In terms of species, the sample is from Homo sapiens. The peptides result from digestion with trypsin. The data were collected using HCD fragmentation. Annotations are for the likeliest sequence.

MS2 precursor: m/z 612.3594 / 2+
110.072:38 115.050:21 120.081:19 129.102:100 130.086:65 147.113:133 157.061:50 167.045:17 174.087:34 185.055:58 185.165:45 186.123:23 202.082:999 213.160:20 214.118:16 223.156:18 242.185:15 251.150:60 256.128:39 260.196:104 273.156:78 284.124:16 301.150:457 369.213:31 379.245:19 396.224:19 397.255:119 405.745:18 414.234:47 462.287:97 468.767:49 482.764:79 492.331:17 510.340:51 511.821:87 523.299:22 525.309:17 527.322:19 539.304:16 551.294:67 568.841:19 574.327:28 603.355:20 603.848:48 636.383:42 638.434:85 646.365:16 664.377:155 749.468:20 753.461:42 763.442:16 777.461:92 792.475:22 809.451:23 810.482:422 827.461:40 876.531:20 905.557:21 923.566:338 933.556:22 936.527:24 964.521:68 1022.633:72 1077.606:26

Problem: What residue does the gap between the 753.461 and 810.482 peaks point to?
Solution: gap=57.021; residue=glycine (G); residue mass=57.021

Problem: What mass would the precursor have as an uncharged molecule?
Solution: From (m/z − 1.00728) × 2 we get 1222.704 Da.

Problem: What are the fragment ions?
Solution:
m/z 147.113: y1 +K
m/z 260.196: y2 +I
m/z 397.255: y3 +H
m/z 510.340: y4 +L
m/z 638.434: y5 +K
m/z 753.461: y6 +D
m/z 810.482: y7 +G
m/z 405.745: y7²⁺
m/z 923.566: y8 +L
m/z 462.287: y8²⁺
m/z 1022.633: y9 +V
m/z 511.821: y9²⁺
m/z 568.841: y10²⁺ +N
m/z 202.082: b2 +SN
m/z 301.150: b3 +V
m/z 414.234: b4 +L
m/z 827.461: b8
m/z 964.521: b9 +H
m/z 482.764: b9²⁺
m/z 1077.606: b10 +I
m/z 539.304: b10²⁺
m/z 129.102: y1-H2O
m/z 130.086: y1-NH3
m/z 242.185: y2-H2O
m/z 379.245: y3-H2O
m/z 492.331: y4-H2O
m/z 792.475: y7-H2O
m/z 905.557: y8-H2O
m/z 185.055: b2-NH3
m/z 284.124: b3-NH3
m/z 396.224: b4-H2O
m/z 809.451: b8-H2O
m/z 174.087: a2
m/z 273.156: a3
m/z 936.527: a9
m/z 603.355: prec-H2O²⁺
m/z 603.848: prec-NH3²⁺
m/z 185.165: int. VL-CO
m/z 186.123: int. NV-CO
m/z 213.160: int. VL
m/z 214.118: int. NV
m/z 223.156: int. LH-CO
m/z 251.150: int. LH
m/z 110.072: imm(H)

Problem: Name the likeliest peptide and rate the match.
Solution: SNVLGDKLHIK (99%)

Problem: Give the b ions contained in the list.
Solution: b2, b3, b4, b8, b9 and b10.